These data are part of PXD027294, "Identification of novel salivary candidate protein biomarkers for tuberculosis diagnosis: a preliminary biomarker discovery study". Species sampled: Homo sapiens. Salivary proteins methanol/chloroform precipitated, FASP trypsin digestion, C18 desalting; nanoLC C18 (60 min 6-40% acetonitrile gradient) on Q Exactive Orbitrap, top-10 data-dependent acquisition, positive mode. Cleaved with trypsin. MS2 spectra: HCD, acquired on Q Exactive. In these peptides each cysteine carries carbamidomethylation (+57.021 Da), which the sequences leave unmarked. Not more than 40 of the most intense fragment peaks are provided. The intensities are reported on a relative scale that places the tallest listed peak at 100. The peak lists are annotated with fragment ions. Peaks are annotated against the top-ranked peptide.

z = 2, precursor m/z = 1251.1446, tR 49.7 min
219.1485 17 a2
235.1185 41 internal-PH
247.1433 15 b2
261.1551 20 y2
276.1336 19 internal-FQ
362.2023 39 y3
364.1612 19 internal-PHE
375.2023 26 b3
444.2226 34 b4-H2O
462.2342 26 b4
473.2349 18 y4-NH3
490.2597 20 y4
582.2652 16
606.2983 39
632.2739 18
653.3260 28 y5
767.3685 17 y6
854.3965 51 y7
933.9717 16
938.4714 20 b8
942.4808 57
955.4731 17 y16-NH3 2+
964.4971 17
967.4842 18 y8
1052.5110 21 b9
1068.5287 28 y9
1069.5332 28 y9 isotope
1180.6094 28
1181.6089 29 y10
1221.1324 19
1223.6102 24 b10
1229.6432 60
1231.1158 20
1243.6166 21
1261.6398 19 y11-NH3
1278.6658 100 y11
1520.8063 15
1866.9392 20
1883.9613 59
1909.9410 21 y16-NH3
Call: VFQSLPHENK(carb)PLTLSNYQTNK
Conf.: long shot
Lower-ranked matches: nothing close